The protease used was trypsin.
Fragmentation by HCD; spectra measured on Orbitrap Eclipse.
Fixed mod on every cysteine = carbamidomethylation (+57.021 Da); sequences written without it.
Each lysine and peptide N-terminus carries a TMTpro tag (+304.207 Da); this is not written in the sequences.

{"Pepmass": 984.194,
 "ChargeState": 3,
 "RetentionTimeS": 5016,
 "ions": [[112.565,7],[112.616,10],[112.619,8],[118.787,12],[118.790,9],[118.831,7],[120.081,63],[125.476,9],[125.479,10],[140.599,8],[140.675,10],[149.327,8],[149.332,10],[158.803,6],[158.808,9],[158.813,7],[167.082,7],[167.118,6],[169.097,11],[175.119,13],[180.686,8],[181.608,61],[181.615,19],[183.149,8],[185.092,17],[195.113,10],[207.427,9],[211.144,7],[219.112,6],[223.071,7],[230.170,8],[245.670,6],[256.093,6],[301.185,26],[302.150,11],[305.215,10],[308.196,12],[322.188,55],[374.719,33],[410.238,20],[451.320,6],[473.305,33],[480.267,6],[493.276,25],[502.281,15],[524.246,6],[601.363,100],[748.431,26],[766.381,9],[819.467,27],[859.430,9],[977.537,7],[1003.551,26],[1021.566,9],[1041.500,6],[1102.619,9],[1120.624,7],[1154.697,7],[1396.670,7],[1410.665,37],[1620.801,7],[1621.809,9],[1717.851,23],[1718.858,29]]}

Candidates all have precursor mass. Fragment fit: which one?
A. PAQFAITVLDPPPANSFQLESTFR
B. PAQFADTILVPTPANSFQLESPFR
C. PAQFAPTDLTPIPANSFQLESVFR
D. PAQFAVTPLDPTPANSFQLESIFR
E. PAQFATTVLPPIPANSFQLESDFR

The answer is E. How many b and y ions match? 7 for A, 6 for B, 6 for C, 6 for D and 16 for E.

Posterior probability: 99%
Annotated peaks: 120.081 [F immonium]; 167.118 [int PP-CO]; 169.097 [int PA]; 175.119 [y1]; 183.149 [int LP-CO]; 195.113 [int PP]; 211.144 [int LP]; 219.112 [y3(2+)]; 305.215 [intact tag]; 308.196 [int LPP]; 322.188 [y2]; 473.305 [b2]; 493.276 [int PIPAN]; 524.246 [y4]; 601.363 [b3]; 748.431 [b4]; 766.381 [y6]; 819.467 [b5]; 859.430 [y15(2+)]; 1003.551 [b7-H2O]; 1021.566 [b7]; 1041.500 [y8]; 1102.619 [b8-H2O]; 1120.624 [b8]; 1410.665 [y12]; 1620.801 [y14]; 1621.809 [y14+i]; 1717.851 [y15]; 1718.858 [y15+i]